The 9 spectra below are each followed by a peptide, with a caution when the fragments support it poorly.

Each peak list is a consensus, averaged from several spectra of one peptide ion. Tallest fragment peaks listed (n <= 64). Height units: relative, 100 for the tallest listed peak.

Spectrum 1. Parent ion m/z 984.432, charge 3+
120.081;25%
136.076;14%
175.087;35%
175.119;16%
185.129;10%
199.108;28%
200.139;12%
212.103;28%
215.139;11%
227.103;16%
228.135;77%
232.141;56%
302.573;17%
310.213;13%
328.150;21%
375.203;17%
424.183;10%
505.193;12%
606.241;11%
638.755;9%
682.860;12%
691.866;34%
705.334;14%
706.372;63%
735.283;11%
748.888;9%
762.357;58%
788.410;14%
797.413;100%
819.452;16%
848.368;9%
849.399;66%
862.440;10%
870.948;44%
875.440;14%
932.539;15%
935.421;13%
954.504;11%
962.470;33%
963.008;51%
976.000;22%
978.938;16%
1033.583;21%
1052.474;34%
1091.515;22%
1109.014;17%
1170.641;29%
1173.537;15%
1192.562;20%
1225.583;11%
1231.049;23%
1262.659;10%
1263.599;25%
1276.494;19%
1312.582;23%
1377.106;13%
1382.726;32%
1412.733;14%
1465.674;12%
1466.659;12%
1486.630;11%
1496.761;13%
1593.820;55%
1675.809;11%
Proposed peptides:
1. TPEYDELFSGDPIWATESIGGMGLDGR, carrying a potassium ion in place of a proton (+37.956 Da) at an undetermined site 99%
Protein: Formate acetyltransferase 1 (pflB, P09373)
Assignments:
F immonium 120.081
Y immonium 136.076
y1 175.119
b2 199.108
IGG internal 228.135
y2 232.141
b3 328.150
PEYD internal 505.193
b5 606.241
y7 705.334
b6 735.283
y8 762.357
b7 848.368
y9 875.440
y18^2 935.421
y10 962.470
y19^2 978.938
y20^2 1052.474
y11 1091.515
y21^2 1109.014
y22^2 1173.537
y12 1192.562
y23^2 1231.049
y13 1263.599
y24^2 1312.582
y25^2 1377.106

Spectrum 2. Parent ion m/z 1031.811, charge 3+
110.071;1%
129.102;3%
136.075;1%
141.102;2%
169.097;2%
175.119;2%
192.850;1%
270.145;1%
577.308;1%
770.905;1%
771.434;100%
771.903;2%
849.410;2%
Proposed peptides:
1. PATFYQMQDNGKPVEGHASQM[+15.9949]HYELAK 30%
2. PATFYQM[+15.9949]QDNGKPVEGHASQMHYELAK 30%
Localization is not certain.
Assignments (top candidate):
H immonium 110.071
y1-18 129.102
Y immonium 136.075
a2 141.102
b2 169.097
b3 270.145

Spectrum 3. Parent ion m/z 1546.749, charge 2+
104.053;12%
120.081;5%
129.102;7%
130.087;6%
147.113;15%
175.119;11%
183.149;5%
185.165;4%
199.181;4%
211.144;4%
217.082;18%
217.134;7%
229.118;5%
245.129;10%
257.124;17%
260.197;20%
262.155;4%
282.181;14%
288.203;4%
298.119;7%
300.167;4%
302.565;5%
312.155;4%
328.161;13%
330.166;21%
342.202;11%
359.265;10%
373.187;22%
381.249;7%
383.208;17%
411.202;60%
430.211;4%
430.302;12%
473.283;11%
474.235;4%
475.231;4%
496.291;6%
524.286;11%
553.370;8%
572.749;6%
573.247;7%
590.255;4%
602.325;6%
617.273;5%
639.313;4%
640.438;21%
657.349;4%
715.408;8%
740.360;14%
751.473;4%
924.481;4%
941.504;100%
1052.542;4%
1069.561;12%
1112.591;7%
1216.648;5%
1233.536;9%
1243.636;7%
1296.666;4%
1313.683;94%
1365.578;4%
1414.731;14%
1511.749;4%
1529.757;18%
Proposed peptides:
1. AANAFDVDGETAAM[+15.9949]LVSVAMNDDQPLAVLK 45%
2. AANAFDVDGETAAM[+15.9949]LVSVAMNDDQPIAVLK 45%
Assignments (top candidate):
M immonium 104.053
F immonium 120.081
y1-18 129.102
y1-17 130.087
y1 147.113
b3 257.124
y2 260.197
PLA internal 282.181
a4 300.167
b4 328.161
y3 359.265
PLAV internal 381.249
y4 430.302
b5 475.231
b6 590.255
y6 640.438
y7-17 751.473
y10 1112.591
b13 1233.536
y11 1243.636
y12-18 1296.666

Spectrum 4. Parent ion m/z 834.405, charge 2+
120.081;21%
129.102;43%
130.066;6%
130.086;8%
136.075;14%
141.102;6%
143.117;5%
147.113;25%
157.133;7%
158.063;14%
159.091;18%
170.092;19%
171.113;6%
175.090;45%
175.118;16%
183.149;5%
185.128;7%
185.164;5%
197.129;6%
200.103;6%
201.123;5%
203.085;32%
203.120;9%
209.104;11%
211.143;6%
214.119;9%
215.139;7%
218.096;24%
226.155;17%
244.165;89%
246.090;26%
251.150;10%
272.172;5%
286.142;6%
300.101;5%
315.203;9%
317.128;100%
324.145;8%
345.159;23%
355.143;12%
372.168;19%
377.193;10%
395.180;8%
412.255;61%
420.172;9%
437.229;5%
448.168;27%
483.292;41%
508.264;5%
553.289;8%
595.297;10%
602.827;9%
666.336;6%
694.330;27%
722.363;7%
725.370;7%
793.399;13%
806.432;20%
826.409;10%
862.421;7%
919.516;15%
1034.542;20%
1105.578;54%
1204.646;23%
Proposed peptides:
1. CVNM[+15.9949]VADLWHAPAPK 99%
PTMs: oxidation on M4; Order not shown by the fragments: C1-V2, W9-H10
Assignments:
y1-18 129.102
y1-17 130.086
VA-28 internal 143.117
y1 147.113
W immonium 159.091
VA internal 171.113
a2 175.090
b2 203.085
HA internal 209.104
VN internal 214.119
y2-18 226.155
y2 244.165
VAD internal 286.142
b3-17 300.101
y3 315.203
b3 317.128
WH internal 324.145
HAPA internal 377.193
WHA internal 395.180
y4 412.255
LWH internal 437.229
y5 483.292
LWHA internal 508.264
y10^2 553.289
y11^2 602.827
y7 806.432
y8 919.516
y9 1034.542
y10 1105.578
y11 1204.646

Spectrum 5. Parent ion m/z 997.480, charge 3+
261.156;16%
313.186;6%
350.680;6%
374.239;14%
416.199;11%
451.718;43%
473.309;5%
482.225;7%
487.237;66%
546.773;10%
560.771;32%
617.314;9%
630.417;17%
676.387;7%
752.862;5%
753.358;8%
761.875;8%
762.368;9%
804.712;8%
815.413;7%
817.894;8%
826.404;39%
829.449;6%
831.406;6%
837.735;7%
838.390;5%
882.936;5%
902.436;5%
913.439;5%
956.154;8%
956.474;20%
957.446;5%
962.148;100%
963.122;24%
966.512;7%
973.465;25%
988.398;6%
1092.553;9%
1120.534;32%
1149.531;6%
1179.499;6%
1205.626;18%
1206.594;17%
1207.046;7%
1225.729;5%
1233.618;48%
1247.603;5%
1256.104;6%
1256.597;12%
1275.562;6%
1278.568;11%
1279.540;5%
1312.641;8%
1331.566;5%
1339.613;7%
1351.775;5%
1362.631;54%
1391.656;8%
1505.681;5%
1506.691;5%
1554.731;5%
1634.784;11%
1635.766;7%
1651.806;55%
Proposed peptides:
1. [+58.0055]-RGAFAMGGMAAFIPSKDEEHNNQVLNK 90%
PTMs: carboxymethylation on the N-terminus; Protein: Malate synthase A (aceB, P08997); Order not shown by the fragments: R1-A11, D17-E19, N21-Q23, N26-K27
Assignments:
y2 261.156
PSK internal 313.186
y3 374.239
y4 473.309
b15-18^2 753.358
b15^2 762.368
b16-17^2 817.894
b16^2 826.404
y7 829.449
y15^2 882.936
y16^2 956.474
y8 966.512
y10-18 1206.594
y22-17^2 1207.046
b13 1339.613
b15-18 1505.681
b15-17 1506.691
y13 1554.731
b16-17 1634.784
b16-17+i 1635.766
b16 1651.806

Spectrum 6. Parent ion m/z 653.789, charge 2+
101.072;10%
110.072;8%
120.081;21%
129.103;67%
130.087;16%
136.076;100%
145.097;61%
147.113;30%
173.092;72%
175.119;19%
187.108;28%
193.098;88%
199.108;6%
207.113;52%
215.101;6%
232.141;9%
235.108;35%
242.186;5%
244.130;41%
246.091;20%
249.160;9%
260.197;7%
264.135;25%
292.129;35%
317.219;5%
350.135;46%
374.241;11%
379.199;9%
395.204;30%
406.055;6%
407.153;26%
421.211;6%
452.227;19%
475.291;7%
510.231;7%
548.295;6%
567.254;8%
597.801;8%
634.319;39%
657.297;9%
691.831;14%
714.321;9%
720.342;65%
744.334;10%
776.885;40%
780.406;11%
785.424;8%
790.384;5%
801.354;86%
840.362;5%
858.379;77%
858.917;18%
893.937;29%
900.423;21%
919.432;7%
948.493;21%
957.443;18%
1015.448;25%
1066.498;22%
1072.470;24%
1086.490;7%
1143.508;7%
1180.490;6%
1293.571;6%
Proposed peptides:
1. YADVGS[+57.0215]FDYGR 99%
PTMs: carbamidomethylation on S6; Protein: Outer membrane porin F (ompF, P02931); Order not shown by the fragments: none
Assignments:
F immonium 120.081
Y immonium 136.076
y1 175.119
a2 207.113
y2 232.141
b2 235.108
b3 350.135
y3 395.204
S[+57.0215]FD internal 407.153
y4 510.231
y5 657.297
y6 801.354
y7-18 840.362
y7 858.379
y8 957.443
y9 1072.470
y10 1143.508

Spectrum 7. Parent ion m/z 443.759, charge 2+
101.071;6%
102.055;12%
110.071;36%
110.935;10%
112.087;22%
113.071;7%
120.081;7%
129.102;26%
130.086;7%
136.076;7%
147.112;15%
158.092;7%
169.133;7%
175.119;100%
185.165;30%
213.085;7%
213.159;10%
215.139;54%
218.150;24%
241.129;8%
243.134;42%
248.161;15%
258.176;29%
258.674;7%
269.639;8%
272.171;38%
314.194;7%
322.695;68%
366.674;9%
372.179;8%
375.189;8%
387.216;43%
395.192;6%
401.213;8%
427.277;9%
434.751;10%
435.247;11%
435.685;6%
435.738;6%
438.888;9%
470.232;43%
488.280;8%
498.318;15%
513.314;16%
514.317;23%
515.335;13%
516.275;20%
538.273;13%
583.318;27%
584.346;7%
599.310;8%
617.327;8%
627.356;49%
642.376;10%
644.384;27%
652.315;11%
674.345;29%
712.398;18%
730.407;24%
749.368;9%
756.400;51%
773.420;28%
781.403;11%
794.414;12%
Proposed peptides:
1. LEEAIRR 80%
2. IEEALRR 15%
Leucine and isoleucine cannot be told apart here.
Assignments (top candidate):
E immonium 102.055
R-17 immonium 112.087
y1-17 158.092
y1 175.119
a2 215.139
b2 243.134
y4^2 258.176
y4^2+i 258.674
y2-17 314.194
y5^2 322.695
b3 372.179
y6^2 387.216
y3-17 427.277
precursor-18^2 434.751
precursor-17^2 435.247
y4-17 498.318
y5-17 627.356
y5 644.384
b6 712.398
y6-17 756.400
y6 773.420

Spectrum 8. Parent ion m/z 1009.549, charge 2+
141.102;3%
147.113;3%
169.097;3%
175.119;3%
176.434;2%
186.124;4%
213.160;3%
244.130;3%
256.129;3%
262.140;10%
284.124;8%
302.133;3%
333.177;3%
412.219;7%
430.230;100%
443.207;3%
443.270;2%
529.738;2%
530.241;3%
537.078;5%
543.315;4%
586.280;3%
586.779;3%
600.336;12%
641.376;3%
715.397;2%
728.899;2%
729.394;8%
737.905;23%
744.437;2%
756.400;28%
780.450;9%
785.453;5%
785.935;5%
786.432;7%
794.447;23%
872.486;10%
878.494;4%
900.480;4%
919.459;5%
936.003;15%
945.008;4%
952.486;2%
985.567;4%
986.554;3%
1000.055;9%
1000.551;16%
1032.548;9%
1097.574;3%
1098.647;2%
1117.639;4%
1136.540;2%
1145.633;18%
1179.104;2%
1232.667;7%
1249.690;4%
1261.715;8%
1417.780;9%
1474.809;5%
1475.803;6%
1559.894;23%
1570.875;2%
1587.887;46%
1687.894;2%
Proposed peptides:
1. RAQSVVDYLISK[+58.0055]GIPADK 99%
PTMs: carboxymethylation on K12; Protein: Outer membrane protein A (ompA, P0A910); Order not shown by the fragments: R1-V6
Assignments:
PA-28 internal 141.102
y1 147.113
PA internal 169.097
y2-18 244.130
y2 262.140
PAD internal 284.124
y3 333.177
y4-18 412.219
y4 430.230
y5 543.315
y6 600.336
b6 641.376
b13-18^2 729.394
b7 756.400
b14-18^2 785.935
y7 786.432
b8 919.459
y9 986.554
precursor-18^2 1000.551
b9 1032.548
a10 1117.639
b10 1145.633
b11 1232.667

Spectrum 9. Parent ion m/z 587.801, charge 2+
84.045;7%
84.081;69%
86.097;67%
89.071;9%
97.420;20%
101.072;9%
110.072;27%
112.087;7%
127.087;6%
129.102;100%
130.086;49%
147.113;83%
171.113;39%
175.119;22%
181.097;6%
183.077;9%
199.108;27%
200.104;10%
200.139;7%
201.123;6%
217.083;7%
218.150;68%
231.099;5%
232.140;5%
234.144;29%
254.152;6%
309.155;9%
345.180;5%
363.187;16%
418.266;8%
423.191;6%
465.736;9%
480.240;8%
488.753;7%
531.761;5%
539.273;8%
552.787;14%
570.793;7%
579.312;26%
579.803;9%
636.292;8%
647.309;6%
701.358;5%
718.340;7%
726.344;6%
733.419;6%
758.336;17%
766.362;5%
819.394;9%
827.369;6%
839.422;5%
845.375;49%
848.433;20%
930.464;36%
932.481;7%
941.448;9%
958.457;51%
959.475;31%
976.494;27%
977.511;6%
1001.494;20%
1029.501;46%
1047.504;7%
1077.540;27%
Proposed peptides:
1. PTQDELKESK 99%
PTMs: none; Protein: Polyribonucleotide nucleotidyltransferase (pnp, P05055); Order not shown by the fragments: D4-K7
Assignments:
E-18 immonium 84.045
K-17 immonium 84.081
L/I immonium 86.097
Q immonium 101.072
y1-18 129.102
y1-17 130.086
y1 147.113
a2 171.113
b2-18 181.097
b2 199.108
ES internal 217.083
y2 234.144
b3-18 309.155
y3-18 345.180
y3 363.187
y8-17^2 480.240
y8^2 488.753
y9^2 539.273
y7 848.433
b8 941.448
y8-17 959.475
y8 976.494
y8+i 977.511
y9 1077.540

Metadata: The specimen is from Escherichia coli. The peptide ions were fragmented by HCD.